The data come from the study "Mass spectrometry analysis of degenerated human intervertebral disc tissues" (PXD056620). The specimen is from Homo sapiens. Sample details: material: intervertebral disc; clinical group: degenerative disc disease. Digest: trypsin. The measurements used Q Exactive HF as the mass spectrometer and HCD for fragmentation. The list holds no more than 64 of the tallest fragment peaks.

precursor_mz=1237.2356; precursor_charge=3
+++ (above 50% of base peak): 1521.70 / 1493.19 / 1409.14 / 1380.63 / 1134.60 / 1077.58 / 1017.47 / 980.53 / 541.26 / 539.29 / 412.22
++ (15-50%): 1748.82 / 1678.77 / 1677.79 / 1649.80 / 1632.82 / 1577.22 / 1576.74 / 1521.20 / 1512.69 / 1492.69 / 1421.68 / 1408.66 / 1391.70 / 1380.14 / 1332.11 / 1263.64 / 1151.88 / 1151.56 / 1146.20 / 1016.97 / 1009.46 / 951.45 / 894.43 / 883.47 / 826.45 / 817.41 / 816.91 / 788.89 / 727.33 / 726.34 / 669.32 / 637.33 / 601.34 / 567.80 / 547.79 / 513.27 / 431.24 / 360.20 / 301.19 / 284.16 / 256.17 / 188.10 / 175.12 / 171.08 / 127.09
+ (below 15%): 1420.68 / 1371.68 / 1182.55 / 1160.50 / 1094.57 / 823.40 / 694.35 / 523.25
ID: AGEP[Oxidation]GLQGPAGP[Oxidation]P[Oxidation]GEKGEP[Oxidation]GDDGPSGAEGPPGPQGLAGQR (long shot, 35%) / something else (likely, 65%)
Matched peaks:
  171.08 internal P[Oxidation]G
  175.12 y1
  284.16 internal P[Oxidation]GL
  360.20 y3
  412.22 internal P[Oxidation]GLQ
  431.24 y4
  513.27 a6
  523.25 b6-18
  539.29 y11^2+
  541.26 b6
  567.80 y12^2+
  601.34 y6
  669.32 b7
  726.34 b8
  816.91 y18^2+
  817.41 y18^2+ isotope
  823.40 b9
  826.45 y8
  883.47 y9
  894.43 b10
  951.45 b11
  980.53 y10
  1016.97 y22^2+
  1017.47 y22^2+ isotope
  1077.58 y11
  1134.60 y12
  1263.64 y13
  1391.70 y15
  1492.69 y32^2+
  1493.19 y32^2+ isotope
  1512.69 y33-17^2+
  1521.20 y33^2+
  1632.82 y18